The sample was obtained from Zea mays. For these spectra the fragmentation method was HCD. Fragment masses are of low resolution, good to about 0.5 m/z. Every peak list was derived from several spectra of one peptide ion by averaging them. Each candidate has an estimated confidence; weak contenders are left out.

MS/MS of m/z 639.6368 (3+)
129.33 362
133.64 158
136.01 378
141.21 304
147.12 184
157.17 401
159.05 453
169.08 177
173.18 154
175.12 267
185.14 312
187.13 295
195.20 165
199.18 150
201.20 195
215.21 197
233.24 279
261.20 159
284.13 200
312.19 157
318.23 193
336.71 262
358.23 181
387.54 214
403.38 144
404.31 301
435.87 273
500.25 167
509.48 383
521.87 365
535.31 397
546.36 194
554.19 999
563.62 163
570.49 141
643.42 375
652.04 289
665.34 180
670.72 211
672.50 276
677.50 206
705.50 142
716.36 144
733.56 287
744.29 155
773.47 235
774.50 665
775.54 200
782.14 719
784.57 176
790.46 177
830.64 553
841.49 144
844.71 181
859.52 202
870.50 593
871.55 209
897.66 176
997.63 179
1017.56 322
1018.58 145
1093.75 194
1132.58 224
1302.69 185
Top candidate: ADAPPYGIDFPTHMATGR (confidence 99%)
Modifications: none | Calculated monoisotopic mass: 1915.8887 Da | Bond coverage: 12 of 17 | Order not shown by the fragments: A1-D2, G7-I8, T12-H13, A15-G17
Explained peaks: [(554.19, "y15 3+"), (782.14, "y14 2+"), (870.50, "y8"), (830.64, "y15 2+"), (159.05, "a2"), (157.17, "y1-H2O"), (535.31, "y5"), (509.48, "y9 2+"), (136.01, "Imm-Y"), (521.87, "y14 3+"), (1017.56, "y9"), (404.31, "y4"), (187.13, "b2"), (652.04, "y12 2+"), (733.56, "y13 2+"), (672.50, "y6 or b7"), (435.87, "y8 2+"), (175.12, "y1"), (336.71, "y6 2+ or b7 2+"), (773.47, "y7"), (1132.58, "y10"), (387.54, "y7 2+"), (871.55, "y8 iso1"), (215.21, "y2-NH3"), (1302.69, "y12"), (169.08, "b2-H2O"), (1018.58, "y9 iso1")]